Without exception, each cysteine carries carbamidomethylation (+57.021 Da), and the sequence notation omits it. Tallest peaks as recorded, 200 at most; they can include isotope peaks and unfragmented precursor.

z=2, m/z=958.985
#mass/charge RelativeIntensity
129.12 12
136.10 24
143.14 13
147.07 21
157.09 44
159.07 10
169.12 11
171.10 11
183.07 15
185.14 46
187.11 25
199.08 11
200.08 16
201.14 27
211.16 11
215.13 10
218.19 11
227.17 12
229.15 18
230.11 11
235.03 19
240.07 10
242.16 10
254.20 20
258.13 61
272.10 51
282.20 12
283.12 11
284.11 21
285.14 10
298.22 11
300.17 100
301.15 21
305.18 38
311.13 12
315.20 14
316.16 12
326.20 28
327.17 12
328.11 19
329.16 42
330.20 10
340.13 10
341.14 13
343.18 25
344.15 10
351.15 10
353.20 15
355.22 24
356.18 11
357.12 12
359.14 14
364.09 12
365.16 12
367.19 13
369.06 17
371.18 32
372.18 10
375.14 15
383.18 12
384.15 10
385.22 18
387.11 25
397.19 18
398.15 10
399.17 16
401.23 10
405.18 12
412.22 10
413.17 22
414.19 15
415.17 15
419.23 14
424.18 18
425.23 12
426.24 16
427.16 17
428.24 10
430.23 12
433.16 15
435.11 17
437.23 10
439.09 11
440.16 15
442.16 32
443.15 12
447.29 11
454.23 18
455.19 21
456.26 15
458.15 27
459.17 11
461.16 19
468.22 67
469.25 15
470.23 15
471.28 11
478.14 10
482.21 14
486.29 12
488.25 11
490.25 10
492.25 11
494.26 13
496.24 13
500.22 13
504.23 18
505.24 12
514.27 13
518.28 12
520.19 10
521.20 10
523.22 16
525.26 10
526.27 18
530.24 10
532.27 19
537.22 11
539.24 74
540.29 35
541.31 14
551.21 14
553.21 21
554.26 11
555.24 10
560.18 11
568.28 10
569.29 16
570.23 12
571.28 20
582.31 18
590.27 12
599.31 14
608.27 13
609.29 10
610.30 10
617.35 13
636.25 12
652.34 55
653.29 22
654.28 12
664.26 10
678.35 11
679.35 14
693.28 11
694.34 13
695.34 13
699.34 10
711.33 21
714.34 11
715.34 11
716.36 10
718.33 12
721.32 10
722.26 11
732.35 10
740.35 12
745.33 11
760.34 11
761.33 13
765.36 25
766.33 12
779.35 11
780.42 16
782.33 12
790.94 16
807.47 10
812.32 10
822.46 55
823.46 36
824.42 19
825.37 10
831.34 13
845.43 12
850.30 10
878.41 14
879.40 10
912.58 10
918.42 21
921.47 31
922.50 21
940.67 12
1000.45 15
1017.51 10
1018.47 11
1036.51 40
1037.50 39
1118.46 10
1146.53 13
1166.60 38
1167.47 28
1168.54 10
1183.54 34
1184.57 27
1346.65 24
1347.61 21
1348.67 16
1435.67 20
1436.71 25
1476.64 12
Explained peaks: y1+ (147.07), y2+ (218.19), y3+ (305.18), y4+ (468.22), y5+ (539.24), y6+ (652.34), y7+ (765.36), y8+ (822.46), y9+ (921.47), y10+ (1036.51), y11+ (1183.54), y12+ (1346.65), b2+ (185.14), b3+ (300.17), b4+ (371.18), b5+ (442.16), b6+ (571.28), y1-H2O+ (129.12), y2-H2O+ (200.08), y2-NH3+ (201.14), y11-NH3+ (1166.60), b4-H2O+ (353.20), b5-H2O+ (424.18), b6-H2O+ (553.21), a2+ (157.09), a3+ (272.10), a4+ (343.18), Imm-Y (136.10), b4+ M+1 (372.18), b5+ M+1 (443.15), y4+ M+1 (469.25), y5+ M+1 (540.29), y6+ M+1 (653.29), y7+ M+1 (766.33), y8+ M+1 (823.46), y9+ M+1 (922.50), y11-NH3+ M+1 (1167.47), y11+ M+1 (1184.57), y12+ M+1 (1347.61)
Candidate: ALDAAEYFDVGILAYSAK
Certainty: 0.99
Theoretical neutral mass: 1915.9567 Da | Bonds covered: 16 of 17 | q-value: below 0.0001 | Protein's organism: Trichodesmium erythraeum | Observed mass: 1915.955 Da

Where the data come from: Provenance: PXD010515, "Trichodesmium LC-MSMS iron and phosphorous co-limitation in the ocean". The sample was prepared from Trichodesmium erythraeum IMS101. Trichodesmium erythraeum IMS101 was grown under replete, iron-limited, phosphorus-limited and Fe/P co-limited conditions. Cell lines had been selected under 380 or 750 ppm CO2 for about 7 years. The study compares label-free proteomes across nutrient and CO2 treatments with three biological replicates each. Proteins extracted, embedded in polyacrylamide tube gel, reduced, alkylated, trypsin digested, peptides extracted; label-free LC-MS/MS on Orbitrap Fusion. Sample details: strain: IMS101. For digestion, trypsin was used. Run on Orbitrap Fusion. Low-resolution MS/MS; allow 0.5 m/z on fragment masses.